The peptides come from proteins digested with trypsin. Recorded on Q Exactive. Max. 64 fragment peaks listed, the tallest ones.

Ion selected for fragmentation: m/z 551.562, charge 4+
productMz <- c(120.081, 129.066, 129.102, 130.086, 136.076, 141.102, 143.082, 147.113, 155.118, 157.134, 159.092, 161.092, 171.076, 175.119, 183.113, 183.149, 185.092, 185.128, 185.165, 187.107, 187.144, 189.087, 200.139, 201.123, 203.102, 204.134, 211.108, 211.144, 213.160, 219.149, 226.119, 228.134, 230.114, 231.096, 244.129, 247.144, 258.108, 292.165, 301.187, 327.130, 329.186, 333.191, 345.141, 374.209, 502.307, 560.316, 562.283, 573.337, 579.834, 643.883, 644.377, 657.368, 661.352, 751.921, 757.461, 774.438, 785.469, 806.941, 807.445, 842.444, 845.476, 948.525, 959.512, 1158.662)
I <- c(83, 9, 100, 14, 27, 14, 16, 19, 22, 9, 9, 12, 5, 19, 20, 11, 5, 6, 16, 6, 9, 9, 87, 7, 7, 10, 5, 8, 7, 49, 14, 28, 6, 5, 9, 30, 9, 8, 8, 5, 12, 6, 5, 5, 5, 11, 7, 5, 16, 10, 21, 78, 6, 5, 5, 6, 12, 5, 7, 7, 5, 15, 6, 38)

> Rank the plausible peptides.
NIVFVQTDKPIYKPGQTVR 99%

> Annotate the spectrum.
200.139  a2
120.081  F immonium
657.368  y6
219.149  int VF-CO
1158.662  y10
247.144  int VF
228.134  b2
136.076  Y immonium
183.113  int TV-H2O
175.119  y1
579.834  y10 2+
185.165  int IV-CO
948.525  y8
329.186  y6 2+
785.469  y7
560.316  y5
183.149  int PI-CO
643.883  y11 2+
244.129  int DK
292.165  int YK
211.144  int PI
213.160  int IV
201.123  int TV
807.445  y14-H2O 2+ iso1
230.114  int QT
211.108  b2-NH3
806.941  y14-H2O 2+
573.337  b5
374.209  int PIY
327.130  int QTD-H2O
345.141  int QTD
751.921  y13 2+

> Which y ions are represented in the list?
y1, y5, y6, y7, y8, y10, y11 and y13.